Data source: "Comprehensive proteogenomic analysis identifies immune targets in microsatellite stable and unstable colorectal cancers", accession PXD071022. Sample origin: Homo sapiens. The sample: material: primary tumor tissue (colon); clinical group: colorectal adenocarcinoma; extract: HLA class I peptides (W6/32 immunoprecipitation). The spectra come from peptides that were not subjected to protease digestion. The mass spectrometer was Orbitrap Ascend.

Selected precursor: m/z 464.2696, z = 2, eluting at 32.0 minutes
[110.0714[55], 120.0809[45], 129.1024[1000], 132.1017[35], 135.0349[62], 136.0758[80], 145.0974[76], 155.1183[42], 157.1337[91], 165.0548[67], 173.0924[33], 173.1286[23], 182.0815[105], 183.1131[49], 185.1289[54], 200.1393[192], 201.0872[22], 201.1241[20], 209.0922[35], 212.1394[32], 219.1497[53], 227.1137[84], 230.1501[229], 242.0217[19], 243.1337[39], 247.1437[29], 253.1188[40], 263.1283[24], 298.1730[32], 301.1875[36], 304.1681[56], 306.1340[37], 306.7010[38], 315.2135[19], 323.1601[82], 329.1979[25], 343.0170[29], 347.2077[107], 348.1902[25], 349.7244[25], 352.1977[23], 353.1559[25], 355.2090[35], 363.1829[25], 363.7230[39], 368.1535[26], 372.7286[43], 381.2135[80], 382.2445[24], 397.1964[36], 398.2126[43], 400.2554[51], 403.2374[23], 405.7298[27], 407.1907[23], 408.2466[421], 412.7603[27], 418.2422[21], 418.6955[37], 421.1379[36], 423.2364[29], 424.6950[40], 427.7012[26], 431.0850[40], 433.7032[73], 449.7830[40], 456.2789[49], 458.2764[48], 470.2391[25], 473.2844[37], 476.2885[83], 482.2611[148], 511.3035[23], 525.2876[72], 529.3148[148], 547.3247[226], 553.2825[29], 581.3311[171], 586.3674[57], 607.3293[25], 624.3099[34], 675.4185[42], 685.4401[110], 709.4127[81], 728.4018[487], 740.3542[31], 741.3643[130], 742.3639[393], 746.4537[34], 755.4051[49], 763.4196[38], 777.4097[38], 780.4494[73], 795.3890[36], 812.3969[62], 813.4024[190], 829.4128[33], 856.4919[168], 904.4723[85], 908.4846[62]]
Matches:
  AKFVTKAY - confident
PTMs: none
Formula: C45H70N10O11
Calculated monoisotopic mass: 926.5226 Da
Mass error: +2.3 ppm
Intensity explained: 30%
Bond coverage: 7 of 7
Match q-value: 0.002
Fragment ions: 120.0809 F immonium | 136.0758 Y immonium | 182.0815 y1 | 183.1131 b2-NH3 | 200.1393 b2 | 253.1188 y2 | 301.1875 int. TKA | 329.1979 b3-H2O | 347.2077 b3 | 348.1902 int. FVT | 381.2135 y3 | 400.2554 int. VTKA | 476.2885 int. KFVT | 482.2611 y4 | 529.3148 b5-H2O | 547.3247 b5 | 581.3311 y5 | 675.4185 b6 | 728.4018 y6 | 746.4537 b7 | 856.4919 y7